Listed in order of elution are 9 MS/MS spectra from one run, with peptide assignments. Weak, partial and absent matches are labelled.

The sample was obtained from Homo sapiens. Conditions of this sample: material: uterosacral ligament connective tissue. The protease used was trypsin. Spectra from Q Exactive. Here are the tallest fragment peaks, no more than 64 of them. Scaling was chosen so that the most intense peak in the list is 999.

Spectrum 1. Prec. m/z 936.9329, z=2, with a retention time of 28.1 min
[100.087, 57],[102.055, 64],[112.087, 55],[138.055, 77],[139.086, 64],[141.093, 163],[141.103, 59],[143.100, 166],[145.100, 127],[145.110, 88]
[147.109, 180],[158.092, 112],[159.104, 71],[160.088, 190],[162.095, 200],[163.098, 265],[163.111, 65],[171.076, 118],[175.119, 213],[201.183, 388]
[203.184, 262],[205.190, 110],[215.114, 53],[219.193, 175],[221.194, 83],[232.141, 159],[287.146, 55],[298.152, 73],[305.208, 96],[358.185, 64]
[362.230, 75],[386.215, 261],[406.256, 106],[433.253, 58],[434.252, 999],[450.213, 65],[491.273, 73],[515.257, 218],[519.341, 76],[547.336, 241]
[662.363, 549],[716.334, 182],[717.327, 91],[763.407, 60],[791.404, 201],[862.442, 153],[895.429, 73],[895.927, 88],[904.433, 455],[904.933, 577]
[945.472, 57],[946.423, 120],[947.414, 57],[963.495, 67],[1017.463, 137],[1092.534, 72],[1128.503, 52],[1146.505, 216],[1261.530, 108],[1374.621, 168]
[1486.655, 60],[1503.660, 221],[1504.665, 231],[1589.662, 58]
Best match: [+304.2054]-ELDEATESNEAM[+15.9949]GR as its M+1 isotope
Chance of being right: 0.99
Competing matches: -
Chemical formula: C67[13C]7H122N21[15N]O32S
Theoretical neutral mass: 1870.8521 Da
Interpreted peaks:
y1	175.119
y2	232.141
y4	450.213
b1	434.252
b2	547.336
b3	662.363
b4	791.404
b5	862.442
b6	963.495
b7	1092.534
y1-NH3	158.092
y2-NH3	215.114
y4-CH4SO	386.215
y5-CH4SO	515.257
y7-CH4SO	716.334
y9-CH4SO	946.423
y10-CH4SO	1017.463
y11-CH4SO	1146.505
y12-CH4SO	1261.530
b6-H2O	945.472
a1	406.256
a2	519.341
a4	763.407
prec-CH4SO²⁺	904.433
immonium E	102.055
immonium R-NH3	112.087
prec-CH4SO²⁺+i	904.933

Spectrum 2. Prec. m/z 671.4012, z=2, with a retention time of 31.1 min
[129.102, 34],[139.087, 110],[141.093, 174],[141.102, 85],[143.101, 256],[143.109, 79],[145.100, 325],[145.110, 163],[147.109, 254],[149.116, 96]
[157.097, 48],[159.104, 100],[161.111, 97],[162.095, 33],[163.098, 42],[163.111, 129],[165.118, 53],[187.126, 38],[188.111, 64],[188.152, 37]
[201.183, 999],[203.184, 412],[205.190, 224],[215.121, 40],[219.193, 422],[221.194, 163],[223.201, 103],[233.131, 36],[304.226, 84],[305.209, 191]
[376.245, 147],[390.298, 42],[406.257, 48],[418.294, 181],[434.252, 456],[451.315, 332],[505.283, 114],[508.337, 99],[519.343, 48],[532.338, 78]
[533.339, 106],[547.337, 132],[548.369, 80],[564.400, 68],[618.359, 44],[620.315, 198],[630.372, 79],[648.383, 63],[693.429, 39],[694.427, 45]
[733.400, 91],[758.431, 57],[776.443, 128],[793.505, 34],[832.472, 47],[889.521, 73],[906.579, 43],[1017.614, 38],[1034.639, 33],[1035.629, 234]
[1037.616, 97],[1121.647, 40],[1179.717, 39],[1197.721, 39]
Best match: [+304.2054]-AEDLVGK[+304.2054] as its M+2 isotope
Chance of being right: 0.85
Competing matches: -
Chemical formula: C45[13C]14H102N14[15N]2O18
Theoretical neutral mass: 1338.7968 Da
Interpreted peaks:
y1	451.315
y2	508.337
b1	376.245
b2	505.283
b3	620.315
b4	733.400
b5	832.472
whole tag	305.209

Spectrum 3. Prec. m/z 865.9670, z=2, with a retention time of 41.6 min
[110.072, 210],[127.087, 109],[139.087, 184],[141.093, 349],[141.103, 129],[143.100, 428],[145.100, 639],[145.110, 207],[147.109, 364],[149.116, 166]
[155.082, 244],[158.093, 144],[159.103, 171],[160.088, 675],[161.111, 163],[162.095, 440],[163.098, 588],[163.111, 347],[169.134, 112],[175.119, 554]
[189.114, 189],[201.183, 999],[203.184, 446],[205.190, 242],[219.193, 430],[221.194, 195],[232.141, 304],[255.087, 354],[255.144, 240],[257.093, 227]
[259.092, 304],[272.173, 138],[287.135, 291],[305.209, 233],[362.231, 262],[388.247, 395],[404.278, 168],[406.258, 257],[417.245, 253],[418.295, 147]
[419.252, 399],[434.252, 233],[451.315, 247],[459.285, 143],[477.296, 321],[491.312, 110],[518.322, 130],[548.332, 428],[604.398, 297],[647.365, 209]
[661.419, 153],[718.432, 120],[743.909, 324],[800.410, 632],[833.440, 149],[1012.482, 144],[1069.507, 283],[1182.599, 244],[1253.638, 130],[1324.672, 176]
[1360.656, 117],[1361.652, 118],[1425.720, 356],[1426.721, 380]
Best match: [+304.2054]-TAALGPDSMGGPVPR as its M+1 isotope
Chance of being right: 0.99
Competing matches: -
Chemical formula: C67[13C]7H124N21[15N]O23S
Theoretical neutral mass: 1728.9136 Da
Interpreted peaks:
y1	175.119
y2	272.173
y8	800.410
y10	1012.482
y11	1069.507
y12	1182.599
y13	1253.638
y14	1324.672
b1	406.258
b2	477.296
b3	548.332
b4	661.419
b5	718.432
y1-NH3	158.093
y2-NH3	255.144
b2-H2O	459.285

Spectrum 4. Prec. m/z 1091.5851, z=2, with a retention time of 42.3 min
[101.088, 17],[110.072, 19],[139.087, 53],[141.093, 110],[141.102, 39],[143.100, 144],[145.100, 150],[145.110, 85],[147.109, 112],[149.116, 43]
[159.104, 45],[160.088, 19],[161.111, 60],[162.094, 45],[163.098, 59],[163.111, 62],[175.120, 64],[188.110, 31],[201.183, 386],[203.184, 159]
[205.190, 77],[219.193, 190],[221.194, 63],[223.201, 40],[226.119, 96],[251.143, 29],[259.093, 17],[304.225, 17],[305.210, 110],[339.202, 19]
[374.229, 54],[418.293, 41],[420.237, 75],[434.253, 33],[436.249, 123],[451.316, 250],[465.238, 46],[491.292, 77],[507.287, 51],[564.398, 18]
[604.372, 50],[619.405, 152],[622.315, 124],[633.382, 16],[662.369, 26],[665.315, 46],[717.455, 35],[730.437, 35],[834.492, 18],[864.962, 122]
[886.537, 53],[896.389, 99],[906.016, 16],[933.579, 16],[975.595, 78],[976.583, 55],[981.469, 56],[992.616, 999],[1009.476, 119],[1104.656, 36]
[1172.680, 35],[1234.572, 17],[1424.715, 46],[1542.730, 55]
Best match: [+304.2054]-MADC[+57.0215]GGLPQISQPAK[+304.2054] as its M+1 isotope
Chance of being right: 0.99
Competing matches: -
Chemical formula: C79[13C]14H157N25[15N]2O28S2
Theoretical neutral mass: 2180.1543 Da
Interpreted peaks:
y1	451.316
y3	619.405
y5	834.492
y8	1172.680
b1	436.249
b2	507.287
b3	622.315
b6	896.389
b7	1009.476
b9	1234.572
y4-NH3	730.437
a7	981.469
internal LPQ	339.202
whole tag	305.210

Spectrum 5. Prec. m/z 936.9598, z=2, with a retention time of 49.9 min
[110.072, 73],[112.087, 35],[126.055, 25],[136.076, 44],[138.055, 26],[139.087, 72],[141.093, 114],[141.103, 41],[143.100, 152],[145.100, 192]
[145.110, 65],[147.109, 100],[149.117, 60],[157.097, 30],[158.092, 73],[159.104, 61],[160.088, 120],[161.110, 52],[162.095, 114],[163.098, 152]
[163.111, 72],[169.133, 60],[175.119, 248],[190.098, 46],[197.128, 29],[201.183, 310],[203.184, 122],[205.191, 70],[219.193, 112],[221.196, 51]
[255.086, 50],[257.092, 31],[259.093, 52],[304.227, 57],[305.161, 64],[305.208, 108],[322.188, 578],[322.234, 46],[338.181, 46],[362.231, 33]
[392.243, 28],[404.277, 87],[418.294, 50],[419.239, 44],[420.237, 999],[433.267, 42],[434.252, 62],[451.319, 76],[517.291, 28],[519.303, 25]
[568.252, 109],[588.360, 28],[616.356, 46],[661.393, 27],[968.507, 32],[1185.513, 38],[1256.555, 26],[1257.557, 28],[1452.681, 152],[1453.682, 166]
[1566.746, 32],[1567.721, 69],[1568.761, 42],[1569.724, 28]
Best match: [+304.2054]-DPVASTSNLDMDFR as its M+1 isotope
Chance of being right: 0.99
Competing matches: -
Chemical formula: C72[13C]7H126N21[15N]O28S
Theoretical neutral mass: 1870.9038 Da
Interpreted peaks:
y1	175.119
y2	322.188
y4	568.252
y10	1185.513
y11	1256.555
y13	1452.681
b1	420.237
b2	517.291
b3	616.356
y1-NH3	158.092
y2-NH3	305.161
a1	392.243
a3	588.360
immonium R-NH3	112.087
y11+i	1257.557
y13+i	1453.682

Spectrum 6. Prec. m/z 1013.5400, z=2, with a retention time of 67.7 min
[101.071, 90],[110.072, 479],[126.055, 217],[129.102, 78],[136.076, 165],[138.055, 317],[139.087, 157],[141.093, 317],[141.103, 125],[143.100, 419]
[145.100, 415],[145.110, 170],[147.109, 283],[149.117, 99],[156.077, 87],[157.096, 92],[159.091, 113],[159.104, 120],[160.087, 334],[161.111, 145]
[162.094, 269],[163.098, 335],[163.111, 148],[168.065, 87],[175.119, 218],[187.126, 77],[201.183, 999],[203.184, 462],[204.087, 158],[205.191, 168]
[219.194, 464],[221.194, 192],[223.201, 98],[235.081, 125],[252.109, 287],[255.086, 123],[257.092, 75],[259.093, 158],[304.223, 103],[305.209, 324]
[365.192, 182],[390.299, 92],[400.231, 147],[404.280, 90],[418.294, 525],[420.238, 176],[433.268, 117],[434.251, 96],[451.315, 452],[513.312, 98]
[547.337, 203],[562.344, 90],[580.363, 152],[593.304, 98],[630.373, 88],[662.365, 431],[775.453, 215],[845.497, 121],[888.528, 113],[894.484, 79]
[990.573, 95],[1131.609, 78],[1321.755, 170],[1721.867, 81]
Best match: [+304.2054]-LEDLLQDAQDEK[+304.2054] as its M+1 isotope
Chance of being right: 0.70
Competing matches: [+304.2054]-LEDLLQ[+0.9840]DAQDEK[+304.2054], probability 0.10; [+304.2054]-LEDLLQDAQ[+0.9840]DEK[+304.2054], probability 0.10
Interpreted peaks under the best match:
y1	451.315
y2	580.363
y5	894.484
b1	418.294
b2	547.337
b3	662.365
b4	775.453
b5	888.528
b7	1131.609
y2-H2O	562.344
a1	390.299
immonium Q	101.071
whole tag	305.209

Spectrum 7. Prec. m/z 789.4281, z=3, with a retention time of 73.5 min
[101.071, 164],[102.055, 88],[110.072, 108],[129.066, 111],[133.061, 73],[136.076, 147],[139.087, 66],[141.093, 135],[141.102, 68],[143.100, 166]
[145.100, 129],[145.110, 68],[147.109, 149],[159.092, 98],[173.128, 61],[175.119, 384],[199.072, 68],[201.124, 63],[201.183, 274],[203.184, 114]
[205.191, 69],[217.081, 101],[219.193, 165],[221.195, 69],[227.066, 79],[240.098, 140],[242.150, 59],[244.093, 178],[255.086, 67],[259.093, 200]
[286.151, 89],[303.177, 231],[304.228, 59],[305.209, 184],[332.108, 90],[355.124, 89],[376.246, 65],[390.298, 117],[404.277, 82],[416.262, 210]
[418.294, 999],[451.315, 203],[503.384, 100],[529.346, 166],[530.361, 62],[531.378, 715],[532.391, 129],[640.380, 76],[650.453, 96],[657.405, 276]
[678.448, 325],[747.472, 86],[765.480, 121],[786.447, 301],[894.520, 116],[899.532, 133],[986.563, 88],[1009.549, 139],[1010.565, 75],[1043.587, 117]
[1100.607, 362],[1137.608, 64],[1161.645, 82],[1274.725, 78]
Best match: [+304.2054]-LLFSEDQQGGSLEQLLQR as its M+1 isotope
Chance of being right: 0.99
Competing matches: -
Chemical formula: C96[13C]7H169N28[15N]O34
Theoretical neutral mass: 2364.2592 Da
Interpreted peaks:
y1	175.119
y2	303.177
y3	416.262
y4	529.346
y5	657.405
y6	786.447
y7	899.532
y8	986.563
y9	1043.587
y10	1100.607
b1	418.294
b2	531.378
b3	678.448
b4	765.480
b5	894.520
b6	1009.549
b7	1137.608
y2-NH3	286.151
y5-NH3	640.380
b4-H2O	747.472
a1	390.298
a2	503.384
a3	650.453
internal SL-CO	173.128
internal SE-H2O	199.072
internal SL	201.124
internal SE	217.081
internal QL	242.150
internal DQ	244.093
internal SED	332.108
immonium Q	101.071
immonium E	102.055

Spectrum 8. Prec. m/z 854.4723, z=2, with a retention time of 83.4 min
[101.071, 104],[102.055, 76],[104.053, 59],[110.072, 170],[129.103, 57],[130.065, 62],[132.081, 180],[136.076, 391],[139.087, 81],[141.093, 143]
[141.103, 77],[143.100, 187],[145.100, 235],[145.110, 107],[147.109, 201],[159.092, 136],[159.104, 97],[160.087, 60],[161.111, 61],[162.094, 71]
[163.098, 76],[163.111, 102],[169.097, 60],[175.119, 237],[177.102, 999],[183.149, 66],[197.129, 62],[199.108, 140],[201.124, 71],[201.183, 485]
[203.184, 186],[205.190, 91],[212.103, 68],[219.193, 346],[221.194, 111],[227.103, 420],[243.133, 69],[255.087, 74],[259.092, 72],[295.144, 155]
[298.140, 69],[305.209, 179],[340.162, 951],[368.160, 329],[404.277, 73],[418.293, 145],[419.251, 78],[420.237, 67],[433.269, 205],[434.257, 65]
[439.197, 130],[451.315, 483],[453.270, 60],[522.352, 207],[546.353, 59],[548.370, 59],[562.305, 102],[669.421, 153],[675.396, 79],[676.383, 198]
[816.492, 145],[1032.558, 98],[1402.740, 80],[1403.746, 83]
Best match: [+304.2054]-QEIIQDLAAM[+15.9949]VR as its M+1 isotope
Chance of being right: 0.40
Competing matches: -
Interpreted peaks:
y1	175.119
y6	676.383
y9	1032.558
b1	433.269
b2	562.305
b3	675.396
immonium Q	101.071
immonium E	102.055
immonium M	104.053

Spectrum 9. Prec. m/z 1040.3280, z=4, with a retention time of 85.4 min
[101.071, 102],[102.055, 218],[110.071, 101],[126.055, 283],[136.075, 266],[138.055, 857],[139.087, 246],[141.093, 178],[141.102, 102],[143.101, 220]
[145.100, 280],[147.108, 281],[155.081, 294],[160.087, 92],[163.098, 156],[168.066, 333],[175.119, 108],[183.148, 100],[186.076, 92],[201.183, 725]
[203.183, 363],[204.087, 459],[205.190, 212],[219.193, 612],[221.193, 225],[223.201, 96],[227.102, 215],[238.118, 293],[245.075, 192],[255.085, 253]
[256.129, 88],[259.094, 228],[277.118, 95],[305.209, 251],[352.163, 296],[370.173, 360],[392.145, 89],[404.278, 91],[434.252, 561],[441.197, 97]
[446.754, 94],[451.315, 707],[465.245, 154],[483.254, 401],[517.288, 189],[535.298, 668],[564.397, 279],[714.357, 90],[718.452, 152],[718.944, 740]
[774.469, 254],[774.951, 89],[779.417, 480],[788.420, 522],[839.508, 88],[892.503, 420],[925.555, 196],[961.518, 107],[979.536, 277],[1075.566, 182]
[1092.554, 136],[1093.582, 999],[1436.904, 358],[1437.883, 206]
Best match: [+304.2054]-ETPFLSNPGTNLVFEDEITALQPEVDK[+304.2054]LK[+304.2054] as its M+1 isotope
Chance of being right: 0.90
Competing matches: -
Chemical formula: C167[13C]21H302N43[15N]3O58
Theoretical neutral mass: 4156.2712 Da
Interpreted peaks:
y1	451.315
y2	564.397
y7²⁺	718.944
y9²⁺	839.508
y11²⁺	925.555
b1	434.252
b2	535.298
b4	779.417
b5	892.503
b6	979.536
b7	1093.582
y8-NH3²⁺	774.469
b2-H2O	517.288
b6-H2O	961.518
b7-H2O	1075.566
internal PGT-H2O	238.118
internal PGT	256.129
internal FED	392.145
internal PEVD	441.197
internal PGTNL	483.254
immonium Q	101.071
immonium E	102.055
whole tag	305.209